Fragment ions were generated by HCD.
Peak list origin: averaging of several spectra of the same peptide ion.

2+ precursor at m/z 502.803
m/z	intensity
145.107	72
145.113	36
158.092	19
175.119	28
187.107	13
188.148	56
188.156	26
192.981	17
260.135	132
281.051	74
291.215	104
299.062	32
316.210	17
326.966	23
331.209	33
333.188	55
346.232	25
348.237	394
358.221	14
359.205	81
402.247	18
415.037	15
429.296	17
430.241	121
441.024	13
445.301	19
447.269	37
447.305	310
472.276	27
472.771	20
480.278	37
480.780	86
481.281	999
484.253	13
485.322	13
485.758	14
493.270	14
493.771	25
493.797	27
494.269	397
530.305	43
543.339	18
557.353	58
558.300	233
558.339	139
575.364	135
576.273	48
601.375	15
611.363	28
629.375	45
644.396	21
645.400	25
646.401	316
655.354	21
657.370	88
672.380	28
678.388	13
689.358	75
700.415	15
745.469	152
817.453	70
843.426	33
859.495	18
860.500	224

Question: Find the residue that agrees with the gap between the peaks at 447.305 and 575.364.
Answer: A gap of 128.059 fits glutamine (Q), residue mass 128.059.

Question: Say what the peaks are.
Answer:
348.237,y2
646.401,y5
447.305,y3
558.300,b4
745.469,y6
558.339,y4-NH3
575.364,y4
260.135,b1
430.241,b3
291.215,y1
657.370,b5
359.205,b2
145.107,tag ion
557.353,y4-H2O
629.375,y5-NH3
530.305,a4
331.209,a2
493.797,prec-H2O²⁺
402.247,a3
429.296,y3-H2O

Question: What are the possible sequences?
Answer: (itraq4)-DVAQVGK(itraq4), probability 99%

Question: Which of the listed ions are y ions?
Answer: y1, y2, y3, y4, y5 and y6.

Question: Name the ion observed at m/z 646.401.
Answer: The ion y5 accounts for m/z 646.401: the last 5 residues (AQVGK), charge 1+.

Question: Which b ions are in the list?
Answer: b1, b2, b3, b4 and b5.